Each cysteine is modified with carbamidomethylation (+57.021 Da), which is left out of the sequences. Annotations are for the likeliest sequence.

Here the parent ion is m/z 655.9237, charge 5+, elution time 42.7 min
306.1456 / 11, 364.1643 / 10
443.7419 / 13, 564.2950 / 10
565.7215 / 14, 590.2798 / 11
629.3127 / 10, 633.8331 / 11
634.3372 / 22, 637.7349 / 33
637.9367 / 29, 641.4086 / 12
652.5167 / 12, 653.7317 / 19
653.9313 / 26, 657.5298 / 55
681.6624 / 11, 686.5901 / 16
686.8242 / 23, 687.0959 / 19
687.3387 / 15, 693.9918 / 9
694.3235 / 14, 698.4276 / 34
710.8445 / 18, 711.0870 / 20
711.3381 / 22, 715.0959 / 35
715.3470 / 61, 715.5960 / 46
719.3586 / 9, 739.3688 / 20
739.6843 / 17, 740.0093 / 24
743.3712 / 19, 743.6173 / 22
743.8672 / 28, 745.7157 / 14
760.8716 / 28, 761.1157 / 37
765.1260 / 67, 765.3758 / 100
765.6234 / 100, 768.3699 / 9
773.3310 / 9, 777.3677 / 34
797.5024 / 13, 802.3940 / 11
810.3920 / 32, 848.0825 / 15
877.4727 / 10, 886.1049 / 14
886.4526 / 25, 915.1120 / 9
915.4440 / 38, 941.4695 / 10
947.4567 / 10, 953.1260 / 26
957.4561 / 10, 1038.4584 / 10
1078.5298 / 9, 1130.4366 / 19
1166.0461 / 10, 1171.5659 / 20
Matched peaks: y3 +CGK at 364.1643, y9 at 1130.4366, y9++ at 565.7215, y13++ at 773.3310, y17+++ at 693.9918, y18+++ +H at 739.6843, y19+++ +L at 777.3677, y20+++ +V at 810.3920, y21+++ +L at 848.0825, y22+++ +N at 886.1049, y23+++ +S at 915.1120, y24+++ +N at 953.1260, b3 +AFS at 306.1456, precursor-NH3^5 at 652.5167, y17+++ isotope at 694.3235
Candidate: AFSLNSNLVLHQRIHTGEKPHECNECGK [0.90]
Mods: only the fixed ones
Chemical formula: C138H219N45O44S2
Monoisotopic mass: 3274.5724 Da
Mass error: +3.0 ppm
Intensity explained: 17%
Protein: Zinc finger protein with KRAB and SCAN domains 1 (ZKSCAN1, P17029)
Residues: 413-440
Species: Homo sapiens
Observed mass: 3274.582 Da

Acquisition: The biological source of the sample is Homo sapiens. Experimental condition: strain: U2OS; treatment: hydroxyurea; time: 24 h; extract: His10-SUMO-2 conjugate purification (denaturing). The proteins were cleaved with trypsin. Fragmentation | HCD.